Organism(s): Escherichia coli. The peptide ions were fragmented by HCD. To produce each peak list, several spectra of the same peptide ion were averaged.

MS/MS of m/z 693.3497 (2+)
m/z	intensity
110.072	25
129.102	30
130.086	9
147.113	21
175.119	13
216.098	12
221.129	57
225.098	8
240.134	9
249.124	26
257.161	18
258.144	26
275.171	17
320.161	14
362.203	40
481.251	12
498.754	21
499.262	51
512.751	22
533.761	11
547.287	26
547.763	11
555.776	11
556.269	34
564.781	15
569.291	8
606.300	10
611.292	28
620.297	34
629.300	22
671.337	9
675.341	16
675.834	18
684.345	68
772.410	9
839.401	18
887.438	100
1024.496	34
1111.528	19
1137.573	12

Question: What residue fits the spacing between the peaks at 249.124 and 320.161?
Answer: For a gap of 71.037, the match is alanine (A), with residue mass 71.037.

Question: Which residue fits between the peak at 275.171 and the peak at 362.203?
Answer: The observed gap, 87.032, agrees with the residue mass of serine (S), 87.032.

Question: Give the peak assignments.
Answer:
887.438,b8
684.345,p-18^2
221.129,a2
499.262,y4
362.203,y3
1024.496,b9
620.297,b11^2
556.269,b10^2
129.102,y1-18
611.292,b11-18^2
258.144,y2-17
249.124,b2
110.072,immonium H
512.751,b9^2
147.113,y1
1111.528,b10
257.161,y2-18
839.401,y7
275.171,y2
320.161,b3
481.251,y4-18
216.098,internal SQ
1137.573,y10
130.086,y1-17
772.410,b7
569.291,y10^2
225.098,internal HS

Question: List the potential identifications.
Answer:
  TFAARPQDHSQK | 99%

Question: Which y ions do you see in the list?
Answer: y1, y2, y3, y4, y7 and y10.

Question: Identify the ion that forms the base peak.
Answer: The ion observed at m/z 887.438 is b8. It represents the first 8 residues (TFAARPQD), charge 1+.

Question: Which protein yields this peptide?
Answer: Large ribosomal subunit protein uL4 (rplD, P60723), residues 84 to 95.

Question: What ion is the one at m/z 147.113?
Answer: m/z 147.113 is y1: the last residue (K), charge 1+.